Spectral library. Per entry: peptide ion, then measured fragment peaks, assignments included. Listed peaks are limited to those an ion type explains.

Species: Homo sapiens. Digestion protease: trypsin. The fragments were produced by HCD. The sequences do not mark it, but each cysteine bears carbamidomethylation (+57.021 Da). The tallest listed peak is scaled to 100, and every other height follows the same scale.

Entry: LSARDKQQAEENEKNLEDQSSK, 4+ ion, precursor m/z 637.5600
129.102 57 y(1)-18
130.085 4 y(1)-17
147.112 8 y(1)
159.076 6 internal-SA
173.127 4 a(2)
201.122 6 b(2)
234.144 5 y(2)
391.215 9 b(7)-18(2+)
400.224 28 b(7)(2+)
432.203 5 y(4)-17
449.231 11 y(4)
455.735 6 b(8)-17(2+)
524.768 6 y(9)(2+)
543.272 8 b(14)(3+)
564.262 11 y(5)
581.285 18 b(15)(3+)
633.057 28 precursor-18(4+)
633.306 100 precursor-17(4+)
633.553 70 precursor-17(4+) isotope
633.799 44 precursor-17(4+) 2nd isotope
671.385 11 b(6)
693.299 39 y(6)
700.335 20 b(18)(3+)
741.840 9 b(13)-17(2+)
750.353 22 b(13)(2+)
799.432 8 b(7)
806.385 41 y(7)
810.871 18 y(14)(2+)
812.052 32 y(21)(3+)
814.405 23 b(14)(2+)
866.375 7 y(15)-17(2+)
920.424 46 y(8)
Probability: 99%

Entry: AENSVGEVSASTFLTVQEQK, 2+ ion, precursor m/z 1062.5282
102.055 9 Imm-E
129.102 10 y(1)-18
147.113 11 y(1)
173.092 22 a(2)
184.071 19 internal-NS-18
187.071 9 internal-GE
201.087 69 b(2)
202.082 31 internal-NS
244.093 11 internal-EN
257.160 12 y(2)-18
258.108 18 internal-QE
258.145 23 y(2)-17
275.171 27 y(2)
283.139 25 internal-NSV-18
286.139 20 internal-VGE
301.150 21 internal-NSV
315.129 39 b(3)
357.177 10 internal-VQE
373.172 12 internal-SVGE
374.164 11 a(4)
384.151 100 b(4)-18
386.167 12 internal-QEQ
386.203 28 y(3)-18
402.161 44 b(4)
404.214 26 y(3)
473.235 23 a(5)
483.219 29 b(5)-18
501.229 11 b(5)
514.262 26 y(4)-18
515.245 52 y(4)-17
532.272 92 y(4)
631.341 57 y(5)
669.285 11 b(7)-18
670.267 14 b(7)-17
687.294 13 b(7)
732.388 87 y(6)
845.474 43 y(7)
992.542 29 y(8)
1093.589 28 y(9)
1180.619 42 y(10)
1251.656 32 y(11)
1338.688 66 y(12)
1437.755 29 y(13)
1623.819 33 y(15)
Probability: 99%